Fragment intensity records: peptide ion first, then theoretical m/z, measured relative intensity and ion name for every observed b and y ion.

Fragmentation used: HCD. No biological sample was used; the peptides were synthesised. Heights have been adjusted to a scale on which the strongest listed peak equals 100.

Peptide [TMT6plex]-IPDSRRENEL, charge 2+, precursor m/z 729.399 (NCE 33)
343.254 100 b1
452.236 20 y7^2
477.788 18 b6^2
542.309 14 b7^2
555.334 94 b3
558.276 33 y9^2
599.331 13 b8^2
660.331 11 y5
663.852 73 b9^2
816.432 3 y6
903.464 49 y7
1018.491 3 y8
1115.544 35 y9

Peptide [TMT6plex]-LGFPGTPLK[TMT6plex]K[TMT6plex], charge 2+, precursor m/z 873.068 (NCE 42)
343.254 49 b1
376.276 36 y1
400.276 100 b2
522.863 2 y5^2
547.344 56 b3
551.373 2 y6^2
599.900 12 y7^2
644.397 2 b4
673.434 2 y8^2
685.434 1 b9^2
701.418 10 b5
733.534 17 y2
802.466 9 b6
846.618 3 y3
943.670 35 y4
1012.603 3 b8
1101.740 5 y6
1198.792 25 y7
1345.861 1 y8
1402.882 3 y9

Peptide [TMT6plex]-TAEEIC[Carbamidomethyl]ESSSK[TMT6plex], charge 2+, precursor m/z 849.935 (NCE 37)
331.218 44 b1
376.276 36 y1
402.255 31 b2
463.308 30 y2
531.298 55 b3
550.340 24 y3
637.372 55 y4
660.340 100 b4
766.414 26 y5
773.424 45 b5
926.445 69 y6
933.455 21 b6
1039.529 34 y7
1062.497 32 b7
1149.530 17 b8
1168.572 23 y8
1236.562 8 b9
1297.614 19 y9
1323.594 6 b10
1368.651 27 y10

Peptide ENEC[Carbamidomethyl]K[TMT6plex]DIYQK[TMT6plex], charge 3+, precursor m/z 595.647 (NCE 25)
244.093 6 b2
252.671 2 y2^2
334.202 14 y3^2
373.135 3 b3
376.276 27 y1
390.744 1 y4^2
445.716 4 b5^2
503.229 15 b6^2
504.334 49 y2
559.771 16 b7^2
626.887 9 y6^2
641.303 5 b8^2
667.398 100 y3
705.332 2 b9^2
706.902 14 y7^2
771.424 10 y8^2
780.482 9 y4
895.509 8 y5
1005.451 6 b6
1118.535 5 b7

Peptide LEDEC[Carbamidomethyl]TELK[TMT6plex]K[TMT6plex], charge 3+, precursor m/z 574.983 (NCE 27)
243.134 27 b2
358.161 10 b3
367.270 15 y2^2
376.276 10 y1
423.812 19 y3^2
487.203 6 b4
488.334 17 y4^2
538.858 36 y5^2
618.873 45 y6^2
647.234 2 b5
683.394 26 y7^2
740.908 100 y8^2
805.429 20 y9^2

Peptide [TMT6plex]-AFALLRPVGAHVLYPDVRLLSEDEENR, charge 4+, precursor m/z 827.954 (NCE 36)
175.119 6 y1
289.162 11 y2
301.207 3 b1
418.204 3 y3
448.276 2 b2
451.295 5 b6^2
454.945 3 b11^3
487.968 2 b12^3
519.313 2 b3
525.663 1 b13^3
547.247 10 y4
613.385 5 b10^2
630.813 1 y10^2
632.397 3 b4
662.274 2 y5
680.347 100 y11^2
681.914 17 b11^2
731.448 14 b12^2
735.767 2 b18^3
745.481 3 b5
786.387 1 y13^2
787.990 18 b13^2
867.918 1 y14^2
869.522 13 b14^2
878.349 4 y7
901.582 1 b6
921.523 7 b23^3
924.460 3 y15^2
954.514 1 y25^3
964.538 2 b24^3
973.995 2 y16^2
975.562 36 b16^2
991.433 4 y8
1003.537 2 y26^3
1007.552 4 b25^3
1042.524 1 y17^2
1045.566 3 b26^3
1104.517 4 y9
1106.553 1 y19^2
1204.614 6 y21^2

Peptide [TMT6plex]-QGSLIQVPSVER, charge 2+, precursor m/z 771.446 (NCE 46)
175.119 82 y1
304.162 9 y2
358.229 34 b1
403.230 6 y3
415.250 24 b2
490.262 4 y4
502.282 82 b3
587.315 18 y5
615.366 100 b4
686.383 9 y6
728.450 46 b5
814.442 5 y7
856.509 30 b6
927.526 5 y8
955.577 3 b7
1040.610 2 y9
1127.642 2 y10
1184.663 5 y11